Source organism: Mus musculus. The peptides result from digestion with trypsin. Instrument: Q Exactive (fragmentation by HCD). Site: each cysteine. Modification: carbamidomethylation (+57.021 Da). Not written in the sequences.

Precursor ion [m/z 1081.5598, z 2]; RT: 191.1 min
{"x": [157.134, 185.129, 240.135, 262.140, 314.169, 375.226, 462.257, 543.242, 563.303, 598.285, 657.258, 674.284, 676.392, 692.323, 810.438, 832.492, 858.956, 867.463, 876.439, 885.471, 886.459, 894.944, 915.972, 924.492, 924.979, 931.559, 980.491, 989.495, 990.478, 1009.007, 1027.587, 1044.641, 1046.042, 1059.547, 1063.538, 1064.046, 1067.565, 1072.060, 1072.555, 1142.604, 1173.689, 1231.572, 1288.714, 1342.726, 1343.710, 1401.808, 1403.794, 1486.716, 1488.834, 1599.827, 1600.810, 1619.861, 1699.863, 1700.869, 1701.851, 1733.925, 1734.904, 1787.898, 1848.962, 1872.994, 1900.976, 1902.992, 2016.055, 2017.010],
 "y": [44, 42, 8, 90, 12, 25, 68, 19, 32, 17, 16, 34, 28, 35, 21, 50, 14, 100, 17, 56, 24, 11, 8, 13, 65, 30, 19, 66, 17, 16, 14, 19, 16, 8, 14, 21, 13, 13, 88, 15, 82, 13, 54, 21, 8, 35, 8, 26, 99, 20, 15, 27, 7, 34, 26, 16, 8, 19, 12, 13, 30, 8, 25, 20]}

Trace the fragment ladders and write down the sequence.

The precursor appears at m/z 1081.5598 with charge 2+; its neutral mass is 2161.105 Da.

y-ion series, C-terminus onward, starting at 19.018 (water plus a proton):
y2 262.140: +243.122 = perhaps D + K, or R + S (order unknown)
y3 375.226: +113.086 = L/I
y4 462.257: +87.031 = S
y5 563.303: +101.046 = T
y6 676.392: +113.089 = L/I
y7 832.492: +156.100 = R
y8 931.559: +99.067 = V
y9 1044.641: +113.082 = L/I
y10 1173.689: +129.048 = E
y11 1288.714: +115.025 = D
y12 1401.808: +113.094 = L/I
y13 1488.834: +87.026 = S
y14 1619.861: +131.027 = M
Going from the last y ion to the whole peptide (MH+): 542.25 = a gap that this step does not resolve

b-ion ladder, read starting at the N-terminus, from a single proton (1.007):
b2 185.129: +184.122 = perhaps A + L/I (order unknown)
b3 314.169: +129.040 = E
b5 543.242: +229.073 = perhaps D + N (order unknown)
b6 674.284: +131.042 = M
b? 1231.572: +557.288 = a gap that this step does not resolve
b? 1599.827: +368.255 = a gap that this step does not resolve
b? 1700.869: +101.042 = T
b? 1787.898: +87.029 = S
b? 1900.976: +113.078 = L/I
MH+ minus water minus the last b ion: 243.13 = perhaps D + K, or R + S (order unknown)

Sequence with mass gaps: {184.122}E{229.073}MSLDELVRLTSL{243.122}. L = Leu or Ile.

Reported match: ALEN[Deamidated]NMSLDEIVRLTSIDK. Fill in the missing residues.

AL accounts for the 184.122 gap (calc. 184.121).
N[Deamidated]N accounts for the 229.073 gap (calc. 229.070).
DK accounts for the 243.122 gap (calc. 243.122).
Calculated mass 2161.094 Da; observed 2161.105 Da.

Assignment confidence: highly likely, 95%
Fragment annotation:
y2 262.14
y3 375.23
y4 462.26
y5 563.30
y6 676.39
y7 832.49
y8 931.56
y9 1044.64
y10 1173.69
y11 1288.71
y12 1401.81
y13 1488.83
y14 1619.86
y14^2 810.44
y15 1733.93
y15^2 867.46
y16 1848.96
y16^2 924.98
y17^2 989.50
y18^2 1046.04
b2 185.13
b3 314.17
b5 543.24
b6 674.28
b11 1231.57
b13 1486.72
b14 1599.83
b15 1700.87
b16 1787.90
b17 1900.98
y15-NH3^2 858.96
y16-H2O^2 915.97
y17-H2O^2 980.49
b6-NH3 657.26
a2 157.13
parent-H2O^2 1072.56